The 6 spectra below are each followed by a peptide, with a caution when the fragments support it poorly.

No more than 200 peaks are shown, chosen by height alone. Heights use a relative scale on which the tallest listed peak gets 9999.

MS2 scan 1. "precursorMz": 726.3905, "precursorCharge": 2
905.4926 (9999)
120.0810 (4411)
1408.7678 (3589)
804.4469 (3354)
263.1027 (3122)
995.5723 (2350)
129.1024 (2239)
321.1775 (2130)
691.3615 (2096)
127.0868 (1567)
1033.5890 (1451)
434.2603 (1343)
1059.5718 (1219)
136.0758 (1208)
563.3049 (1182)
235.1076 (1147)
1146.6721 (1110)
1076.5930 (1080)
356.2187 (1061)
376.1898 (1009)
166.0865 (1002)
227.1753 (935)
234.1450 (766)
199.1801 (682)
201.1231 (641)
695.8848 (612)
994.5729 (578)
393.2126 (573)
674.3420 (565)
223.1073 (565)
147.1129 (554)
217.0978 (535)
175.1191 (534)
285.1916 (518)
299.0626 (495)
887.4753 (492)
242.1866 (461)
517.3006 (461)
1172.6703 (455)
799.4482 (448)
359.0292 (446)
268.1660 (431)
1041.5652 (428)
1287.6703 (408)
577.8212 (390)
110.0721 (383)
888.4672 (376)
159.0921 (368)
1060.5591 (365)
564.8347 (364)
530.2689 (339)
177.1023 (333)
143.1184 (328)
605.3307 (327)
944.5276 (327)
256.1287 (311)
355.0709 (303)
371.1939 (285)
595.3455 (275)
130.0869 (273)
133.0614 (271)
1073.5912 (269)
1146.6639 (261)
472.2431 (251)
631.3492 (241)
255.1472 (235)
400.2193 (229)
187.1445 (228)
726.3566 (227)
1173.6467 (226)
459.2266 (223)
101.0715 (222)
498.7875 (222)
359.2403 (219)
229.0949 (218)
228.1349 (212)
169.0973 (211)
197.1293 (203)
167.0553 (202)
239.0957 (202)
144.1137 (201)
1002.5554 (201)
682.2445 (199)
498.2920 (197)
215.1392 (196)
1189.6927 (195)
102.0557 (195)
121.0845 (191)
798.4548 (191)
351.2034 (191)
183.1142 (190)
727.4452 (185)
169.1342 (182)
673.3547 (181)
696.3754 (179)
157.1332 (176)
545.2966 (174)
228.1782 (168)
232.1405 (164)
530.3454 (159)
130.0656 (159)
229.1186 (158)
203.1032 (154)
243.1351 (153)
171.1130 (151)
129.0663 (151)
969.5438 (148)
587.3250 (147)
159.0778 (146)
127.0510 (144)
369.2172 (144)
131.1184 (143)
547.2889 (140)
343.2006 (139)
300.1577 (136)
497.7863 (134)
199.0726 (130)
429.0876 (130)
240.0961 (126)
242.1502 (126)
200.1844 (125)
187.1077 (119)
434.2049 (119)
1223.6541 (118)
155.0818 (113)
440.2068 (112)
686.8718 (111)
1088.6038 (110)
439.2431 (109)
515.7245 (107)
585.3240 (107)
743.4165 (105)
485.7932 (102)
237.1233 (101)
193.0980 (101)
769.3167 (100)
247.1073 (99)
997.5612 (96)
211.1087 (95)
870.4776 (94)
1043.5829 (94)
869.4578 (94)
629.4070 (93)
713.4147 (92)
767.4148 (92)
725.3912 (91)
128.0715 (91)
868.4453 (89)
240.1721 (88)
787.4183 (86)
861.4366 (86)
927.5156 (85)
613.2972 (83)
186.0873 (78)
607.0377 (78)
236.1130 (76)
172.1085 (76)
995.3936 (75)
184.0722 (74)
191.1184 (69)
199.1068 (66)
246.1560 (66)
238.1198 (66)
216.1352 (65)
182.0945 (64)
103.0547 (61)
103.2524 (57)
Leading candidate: FDLK(+43.01)TLQELSSK
Estimated probability: 0.90
Other possibilities: nothing close
Backbone bonds with an ion: 10 of 11
Explained peaks: 101.0715 [immonium Q] | 102.0557 [immonium E] | 120.0810 [immonium F] | 121.0845 [immonium F iso1] | 129.1024 [y(1)-H2O] | 130.0869 [y(1)-NH3] | 147.1129 [y(1)] | 183.1142 [internal-LS-H2O] | 187.1445 [internal-TL-CO] | 197.1293 [internal-TL-H2O] | 201.1231 [internal-LS] | 215.1392 [internal-TL] | 216.1352 [y(2)-H2O] | 229.1186 [internal-DL] | 234.1450 [y(2)] | 235.1076 [a(2)] | 236.1130 [a(2) iso1] | 242.1502 [internal-LQ] | 243.1351 [internal-EL] | 263.1027 [b(2)] | 285.1916 [internal-LK(+43.01)] | 321.1775 [y(3)] | 343.2006 [internal-TLQ] | 371.1939 [internal-LQE] | 376.1898 [b(3)] | 400.2193 [internal-DLK(+43.01)] | 434.2603 [y(4)] | 472.2431 [internal-TLQE] | 545.2966 [y(5)-H2O] | 547.2889 [b(4)] | 563.3049 [y(5)] | 595.3455 [y(10)^2] | 673.3547 [y(6)-H2O] | 674.3420 [y(6)-NH3] | 691.3615 [y(6)] | 743.4165 [b(6)-H2O] | 787.4183 [y(7)-NH3] | 804.4469 [y(7)] | 887.4753 [y(8)-H2O] | 888.4672 [y(8)-NH3] | 905.4926 [y(8)] | 1059.5718 [y(9)-NH3] | 1076.5930 [y(9)] | 1189.6927 [y(10)] | 1287.6703 [b(11)-H2O]

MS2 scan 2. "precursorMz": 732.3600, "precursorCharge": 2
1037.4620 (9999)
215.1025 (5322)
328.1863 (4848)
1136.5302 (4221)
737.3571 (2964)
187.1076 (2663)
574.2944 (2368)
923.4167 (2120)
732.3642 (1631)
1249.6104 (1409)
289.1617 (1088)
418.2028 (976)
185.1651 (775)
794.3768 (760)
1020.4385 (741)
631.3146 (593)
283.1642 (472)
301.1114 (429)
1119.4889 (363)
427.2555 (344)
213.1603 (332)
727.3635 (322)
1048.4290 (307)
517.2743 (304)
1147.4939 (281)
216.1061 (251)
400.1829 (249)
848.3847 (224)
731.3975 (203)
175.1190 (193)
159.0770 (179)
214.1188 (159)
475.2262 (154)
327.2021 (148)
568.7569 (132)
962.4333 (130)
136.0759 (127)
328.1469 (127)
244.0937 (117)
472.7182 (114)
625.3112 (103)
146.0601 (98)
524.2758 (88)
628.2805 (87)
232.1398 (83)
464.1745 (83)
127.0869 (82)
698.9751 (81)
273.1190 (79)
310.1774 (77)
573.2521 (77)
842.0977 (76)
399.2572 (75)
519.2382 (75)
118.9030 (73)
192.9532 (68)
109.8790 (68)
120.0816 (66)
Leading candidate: DVLVNE(+57.02)YGVEGGR
Estimated probability: 0.75
Other possibilities: other, probability 0.25
Explained peaks: 136.0759 [immonium Y] | 175.1190 [y(1)] | 185.1651 [internal-VL-CO] | 187.1076 [a(2)] | 213.1603 [internal-VL] | 214.1188 [internal-VN] | 215.1025 [b(2)] | 216.1061 [b(2) iso1] | 232.1398 [y(2)] | 244.0937 [internal-EGG] | 273.1190 [internal-NE(+57.02)-CO] | 289.1617 [y(3)] | 301.1114 [internal-NE(+57.02)] | 310.1774 [b(3)-H2O] | 327.2021 [internal-LVN] | 328.1863 [b(3)] | 399.2572 [a(4)] | 400.1829 [internal-VNE(+57.02)] | 418.2028 [y(4)] | 427.2555 [b(4)] | 464.1745 [internal-NE(+57.02)Y] | 517.2743 [y(5)] | 519.2382 [y(9)^2] | 524.2758 [b(5)-NH3] | 574.2944 [y(6)] | 625.3112 [y(11)^2] | 727.3635 [b(6)] | 732.3642 [precursor^2] | 737.3571 [y(7)] | 923.4167 [y(8)] | 1020.4385 [y(9)-NH3] | 1037.4620 [y(9)] | 1136.5302 [y(10)] | 1249.6104 [y(11)]

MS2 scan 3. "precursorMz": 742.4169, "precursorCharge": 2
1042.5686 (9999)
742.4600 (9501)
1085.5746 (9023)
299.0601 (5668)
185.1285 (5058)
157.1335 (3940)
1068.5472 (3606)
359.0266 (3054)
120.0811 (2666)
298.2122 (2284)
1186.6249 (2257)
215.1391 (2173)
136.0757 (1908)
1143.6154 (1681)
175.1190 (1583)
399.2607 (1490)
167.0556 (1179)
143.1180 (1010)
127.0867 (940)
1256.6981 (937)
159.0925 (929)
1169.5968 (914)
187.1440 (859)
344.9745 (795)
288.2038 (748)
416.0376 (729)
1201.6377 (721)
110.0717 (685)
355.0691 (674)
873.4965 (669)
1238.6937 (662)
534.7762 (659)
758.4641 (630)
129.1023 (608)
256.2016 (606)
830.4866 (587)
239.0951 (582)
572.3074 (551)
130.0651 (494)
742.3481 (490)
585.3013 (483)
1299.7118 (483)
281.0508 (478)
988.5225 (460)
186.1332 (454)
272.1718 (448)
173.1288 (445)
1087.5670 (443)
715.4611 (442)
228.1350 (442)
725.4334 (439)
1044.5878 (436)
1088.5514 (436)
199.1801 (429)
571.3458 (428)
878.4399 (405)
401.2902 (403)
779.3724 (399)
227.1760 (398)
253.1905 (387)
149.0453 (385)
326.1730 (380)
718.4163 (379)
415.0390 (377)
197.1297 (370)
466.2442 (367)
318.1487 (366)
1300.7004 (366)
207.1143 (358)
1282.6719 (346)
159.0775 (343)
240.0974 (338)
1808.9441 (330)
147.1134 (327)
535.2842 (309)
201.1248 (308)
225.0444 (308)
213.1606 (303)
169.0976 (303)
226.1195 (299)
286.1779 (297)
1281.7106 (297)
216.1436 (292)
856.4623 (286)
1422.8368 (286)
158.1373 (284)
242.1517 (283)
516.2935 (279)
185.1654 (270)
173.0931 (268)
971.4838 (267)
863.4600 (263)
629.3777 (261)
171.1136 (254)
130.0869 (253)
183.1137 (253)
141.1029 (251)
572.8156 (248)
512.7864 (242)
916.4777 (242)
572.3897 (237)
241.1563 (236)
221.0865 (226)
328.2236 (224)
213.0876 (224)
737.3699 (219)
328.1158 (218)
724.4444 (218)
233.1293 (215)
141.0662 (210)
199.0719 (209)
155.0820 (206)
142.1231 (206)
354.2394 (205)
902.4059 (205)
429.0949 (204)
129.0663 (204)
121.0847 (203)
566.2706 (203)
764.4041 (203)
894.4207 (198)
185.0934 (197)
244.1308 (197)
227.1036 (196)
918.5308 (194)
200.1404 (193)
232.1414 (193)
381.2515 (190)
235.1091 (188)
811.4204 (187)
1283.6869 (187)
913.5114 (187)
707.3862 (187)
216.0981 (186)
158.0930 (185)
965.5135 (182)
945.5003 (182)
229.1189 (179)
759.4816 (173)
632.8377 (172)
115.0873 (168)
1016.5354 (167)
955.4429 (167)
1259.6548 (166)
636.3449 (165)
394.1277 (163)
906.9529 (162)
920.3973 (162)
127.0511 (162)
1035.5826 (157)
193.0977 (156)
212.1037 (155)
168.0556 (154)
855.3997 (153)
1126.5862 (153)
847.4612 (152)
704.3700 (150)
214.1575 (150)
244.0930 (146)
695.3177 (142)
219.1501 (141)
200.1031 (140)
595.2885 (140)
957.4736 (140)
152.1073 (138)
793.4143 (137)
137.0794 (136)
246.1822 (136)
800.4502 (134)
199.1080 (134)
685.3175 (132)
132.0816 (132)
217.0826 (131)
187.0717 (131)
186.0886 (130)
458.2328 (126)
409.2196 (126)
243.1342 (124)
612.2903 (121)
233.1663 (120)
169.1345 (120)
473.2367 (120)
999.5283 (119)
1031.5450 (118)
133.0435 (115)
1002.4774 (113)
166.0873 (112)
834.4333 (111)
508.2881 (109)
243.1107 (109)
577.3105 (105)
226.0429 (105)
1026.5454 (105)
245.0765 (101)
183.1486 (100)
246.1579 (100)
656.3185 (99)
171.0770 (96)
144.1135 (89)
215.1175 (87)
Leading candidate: AILTPDDWK(+43.01)LLR
Estimated probability: 0.90
Other possibilities: nothing close
Backbone bonds with an ion: 10 of 11
Explained peaks: 157.1335 [a(2)] | 158.0930 [y(1)-NH3] | 158.1373 [a(2) iso1] | 159.0925 [immonium W] | 175.1190 [y(1)] | 185.1285 [b(2)] | 186.1332 [b(2) iso1] | 288.2038 [y(2)] | 298.2122 [b(3)] | 328.1158 [internal-PDD] | 328.2236 [internal-ILT] | 381.2515 [b(4)-H2O] | 399.2607 [b(4)] | 401.2902 [y(3)] | 534.7762 [y(8)-NH3^2] | 572.3897 [y(4)] | 585.3013 [y(9)-NH3^2] | 758.4641 [y(5)] | 856.4623 [y(6)-NH3] | 873.4965 [y(6)] | 988.5225 [y(7)] | 1068.5472 [y(8)-NH3] | 1085.5746 [y(8)] | 1169.5968 [y(9)-NH3] | 1186.6249 [y(9)] | 1282.6719 [y(10)-NH3] | 1299.7118 [y(10)]

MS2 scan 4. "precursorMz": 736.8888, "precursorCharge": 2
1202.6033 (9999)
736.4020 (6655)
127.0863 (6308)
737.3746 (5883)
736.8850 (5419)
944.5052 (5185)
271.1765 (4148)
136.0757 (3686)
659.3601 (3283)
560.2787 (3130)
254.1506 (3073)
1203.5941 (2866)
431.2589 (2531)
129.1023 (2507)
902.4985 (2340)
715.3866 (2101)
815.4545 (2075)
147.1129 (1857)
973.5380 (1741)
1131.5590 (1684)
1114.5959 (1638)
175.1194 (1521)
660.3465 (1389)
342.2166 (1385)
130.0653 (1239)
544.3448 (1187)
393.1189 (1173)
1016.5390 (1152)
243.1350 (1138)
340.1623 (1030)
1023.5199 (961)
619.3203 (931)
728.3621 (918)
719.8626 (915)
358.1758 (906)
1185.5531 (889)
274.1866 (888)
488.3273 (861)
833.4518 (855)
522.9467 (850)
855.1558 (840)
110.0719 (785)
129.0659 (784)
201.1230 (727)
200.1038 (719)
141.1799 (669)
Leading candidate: VK(+43.01)ADNSGVDLANVK
Estimated probability: 0.90
Other possibilities: nothing close
Backbone bonds with an ion: 10 of 13
Protein: Electron transfer flavoprotein subunit beta (etfB, Q9HZP6)
Position in protein: 19-32
Explained peaks: 129.1023 [y(1)-H2O] | 147.1129 [y(1)] | 254.1506 [b(2)-NH3] | 271.1765 [b(2)] | 342.2166 [b(3)] | 358.1758 [b(7)^2] | 431.2589 [y(4)] | 544.3448 [y(5)] | 659.3601 [y(6)] | 728.3621 [precursor-NH3^2] | 736.8850 [precursor^2] | 815.4545 [y(8)] | 902.4985 [y(9)] | 1016.5390 [y(10)] | 1131.5590 [y(11)] | 1185.5531 [y(12)-NH3] | 1202.6033 [y(12)]

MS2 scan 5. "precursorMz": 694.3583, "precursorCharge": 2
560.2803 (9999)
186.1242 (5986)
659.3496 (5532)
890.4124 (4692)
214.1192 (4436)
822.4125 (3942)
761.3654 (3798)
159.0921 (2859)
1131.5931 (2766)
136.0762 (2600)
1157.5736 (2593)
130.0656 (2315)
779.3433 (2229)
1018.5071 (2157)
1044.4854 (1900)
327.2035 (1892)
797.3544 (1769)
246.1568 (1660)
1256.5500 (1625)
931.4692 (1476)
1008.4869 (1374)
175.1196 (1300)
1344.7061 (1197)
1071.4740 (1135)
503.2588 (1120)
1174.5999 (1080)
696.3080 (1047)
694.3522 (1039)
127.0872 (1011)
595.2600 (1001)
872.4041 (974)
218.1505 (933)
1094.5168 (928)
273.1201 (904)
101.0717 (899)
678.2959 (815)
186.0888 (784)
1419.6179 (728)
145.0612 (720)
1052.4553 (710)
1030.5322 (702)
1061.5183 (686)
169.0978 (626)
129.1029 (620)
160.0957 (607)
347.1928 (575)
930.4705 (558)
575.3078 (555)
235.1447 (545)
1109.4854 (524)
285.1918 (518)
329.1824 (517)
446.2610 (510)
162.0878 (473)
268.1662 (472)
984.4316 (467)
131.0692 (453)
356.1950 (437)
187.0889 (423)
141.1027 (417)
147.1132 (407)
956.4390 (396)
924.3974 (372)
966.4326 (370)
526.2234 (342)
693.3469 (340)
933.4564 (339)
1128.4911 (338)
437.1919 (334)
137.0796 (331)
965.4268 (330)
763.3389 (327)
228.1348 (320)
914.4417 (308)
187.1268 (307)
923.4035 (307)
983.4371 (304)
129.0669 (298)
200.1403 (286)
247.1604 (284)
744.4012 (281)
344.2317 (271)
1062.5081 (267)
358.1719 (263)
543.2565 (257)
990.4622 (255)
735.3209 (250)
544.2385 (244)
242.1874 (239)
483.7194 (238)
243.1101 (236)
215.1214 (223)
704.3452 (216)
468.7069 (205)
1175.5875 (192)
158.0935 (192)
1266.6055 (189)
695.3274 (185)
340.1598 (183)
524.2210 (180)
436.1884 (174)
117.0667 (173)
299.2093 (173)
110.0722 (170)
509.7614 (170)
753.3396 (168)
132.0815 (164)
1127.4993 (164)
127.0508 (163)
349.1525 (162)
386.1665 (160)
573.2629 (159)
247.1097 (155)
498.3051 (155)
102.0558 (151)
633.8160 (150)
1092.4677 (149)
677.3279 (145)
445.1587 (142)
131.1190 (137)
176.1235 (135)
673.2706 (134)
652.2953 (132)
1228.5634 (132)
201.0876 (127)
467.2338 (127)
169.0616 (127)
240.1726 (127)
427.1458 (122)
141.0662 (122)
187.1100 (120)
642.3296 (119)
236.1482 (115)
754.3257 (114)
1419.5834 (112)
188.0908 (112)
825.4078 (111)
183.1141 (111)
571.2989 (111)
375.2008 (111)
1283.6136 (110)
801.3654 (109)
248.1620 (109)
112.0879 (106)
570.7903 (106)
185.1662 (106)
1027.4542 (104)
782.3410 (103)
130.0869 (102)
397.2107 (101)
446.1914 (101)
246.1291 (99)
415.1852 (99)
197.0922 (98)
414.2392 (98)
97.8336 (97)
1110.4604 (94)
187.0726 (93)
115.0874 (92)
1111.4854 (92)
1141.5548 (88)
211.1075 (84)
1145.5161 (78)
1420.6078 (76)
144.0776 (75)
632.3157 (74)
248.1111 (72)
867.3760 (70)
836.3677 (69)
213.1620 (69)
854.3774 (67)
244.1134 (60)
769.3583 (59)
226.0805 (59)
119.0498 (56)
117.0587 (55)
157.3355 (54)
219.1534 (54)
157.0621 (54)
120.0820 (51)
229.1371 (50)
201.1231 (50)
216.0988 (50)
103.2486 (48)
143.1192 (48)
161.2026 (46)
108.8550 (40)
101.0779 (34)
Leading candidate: NVLK(+43.01)EGEEVEAK
Estimated probability: 0.90
Other possibilities: nothing close
Backbone bonds with an ion: 10 of 11
Protein: Small ribosomal subunit protein bS1 (rpsA, Q9HZ71)
Position in protein: 493-504
Explained peaks: 102.0558 [immonium E] | 129.1029 [y(1)-H2O] | 130.0869 [y(1)-NH3] | 147.1132 [y(1)] | 186.1242 [a(2)] | 197.0922 [b(2)-NH3] | 200.1403 [y(2)-H2O] | 201.1231 [y(2)-NH3] | 214.1192 [b(2)] | 215.1214 [b(2) iso1] | 218.1505 [y(2)] | 219.1534 [y(2) iso1] | 299.2093 [a(3)] | 327.2035 [b(3)] | 329.1824 [y(3)-H2O] | 340.1598 [internal-K(+43.01)EG-H2O] | 347.1928 [y(3)] | 358.1719 [internal-K(+43.01)EG] | 414.2392 [internal-LK(+43.01)E] | 415.1852 [internal-GEEV] | 437.1919 [y(8)-NH3^2] | 445.1587 [internal-EGEE] | 446.2610 [y(4)] | 498.3051 [b(4)] | 575.3078 [y(5)] | 704.3452 [y(6)] | 761.3654 [y(7)] | 872.4041 [y(8)-H2O] | 890.4124 [y(8)] | 1044.4854 [y(9)-NH3] | 1061.5183 [y(9)] | 1157.5736 [y(10)-NH3] | 1174.5999 [y(10)]

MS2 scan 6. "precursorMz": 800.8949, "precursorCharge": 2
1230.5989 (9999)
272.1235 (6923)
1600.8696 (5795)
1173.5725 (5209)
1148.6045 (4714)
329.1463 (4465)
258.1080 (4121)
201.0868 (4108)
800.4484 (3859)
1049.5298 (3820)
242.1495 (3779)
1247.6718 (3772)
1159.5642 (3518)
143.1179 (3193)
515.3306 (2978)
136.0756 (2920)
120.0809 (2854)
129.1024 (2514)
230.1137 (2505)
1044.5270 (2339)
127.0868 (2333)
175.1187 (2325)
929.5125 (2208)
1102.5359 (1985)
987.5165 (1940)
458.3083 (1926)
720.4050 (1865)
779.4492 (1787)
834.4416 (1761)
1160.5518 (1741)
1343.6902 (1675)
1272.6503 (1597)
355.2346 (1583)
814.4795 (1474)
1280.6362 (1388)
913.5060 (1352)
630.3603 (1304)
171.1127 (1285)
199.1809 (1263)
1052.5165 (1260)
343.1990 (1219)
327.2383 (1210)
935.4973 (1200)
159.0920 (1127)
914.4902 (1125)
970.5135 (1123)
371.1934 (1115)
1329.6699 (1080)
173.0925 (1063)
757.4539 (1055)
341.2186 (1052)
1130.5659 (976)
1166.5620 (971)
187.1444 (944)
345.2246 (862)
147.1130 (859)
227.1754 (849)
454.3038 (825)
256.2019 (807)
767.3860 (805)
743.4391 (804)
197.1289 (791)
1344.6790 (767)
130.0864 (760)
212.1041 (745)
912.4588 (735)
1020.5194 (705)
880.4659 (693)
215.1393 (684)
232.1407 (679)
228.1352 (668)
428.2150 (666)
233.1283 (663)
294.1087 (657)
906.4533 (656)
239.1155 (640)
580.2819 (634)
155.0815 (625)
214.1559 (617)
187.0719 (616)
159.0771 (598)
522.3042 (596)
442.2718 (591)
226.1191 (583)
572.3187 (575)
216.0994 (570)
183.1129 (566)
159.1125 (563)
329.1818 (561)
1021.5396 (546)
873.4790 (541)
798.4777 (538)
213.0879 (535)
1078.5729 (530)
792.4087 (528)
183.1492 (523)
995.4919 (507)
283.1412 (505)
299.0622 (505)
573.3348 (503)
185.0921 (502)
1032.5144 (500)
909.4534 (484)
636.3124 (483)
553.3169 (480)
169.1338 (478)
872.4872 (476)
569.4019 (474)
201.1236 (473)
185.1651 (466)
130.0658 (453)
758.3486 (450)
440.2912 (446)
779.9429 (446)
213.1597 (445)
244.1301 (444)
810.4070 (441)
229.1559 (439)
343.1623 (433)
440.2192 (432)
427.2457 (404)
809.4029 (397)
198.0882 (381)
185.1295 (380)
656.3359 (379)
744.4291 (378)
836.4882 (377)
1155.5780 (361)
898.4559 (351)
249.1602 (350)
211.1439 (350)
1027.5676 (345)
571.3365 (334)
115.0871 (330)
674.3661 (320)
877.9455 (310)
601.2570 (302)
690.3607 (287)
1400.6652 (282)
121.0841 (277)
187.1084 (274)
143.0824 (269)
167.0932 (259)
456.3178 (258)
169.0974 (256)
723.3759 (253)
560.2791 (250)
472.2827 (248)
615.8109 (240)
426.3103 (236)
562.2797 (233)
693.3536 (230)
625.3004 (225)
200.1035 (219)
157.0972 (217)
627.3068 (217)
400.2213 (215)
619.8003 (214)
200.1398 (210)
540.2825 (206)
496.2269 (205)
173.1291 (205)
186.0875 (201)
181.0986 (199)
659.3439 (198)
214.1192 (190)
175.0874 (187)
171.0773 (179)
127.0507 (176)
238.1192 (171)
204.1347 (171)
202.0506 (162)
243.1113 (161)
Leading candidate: unknown

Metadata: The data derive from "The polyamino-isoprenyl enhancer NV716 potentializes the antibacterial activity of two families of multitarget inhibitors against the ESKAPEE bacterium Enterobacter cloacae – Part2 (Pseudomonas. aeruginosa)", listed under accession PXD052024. Sample source (organism): Pseudomonas aeruginosa BWHPSA046. Digest: trypsin. The data come from Q Exactive Plus. The software merged each recognised isotope cluster into one peak at charge 1.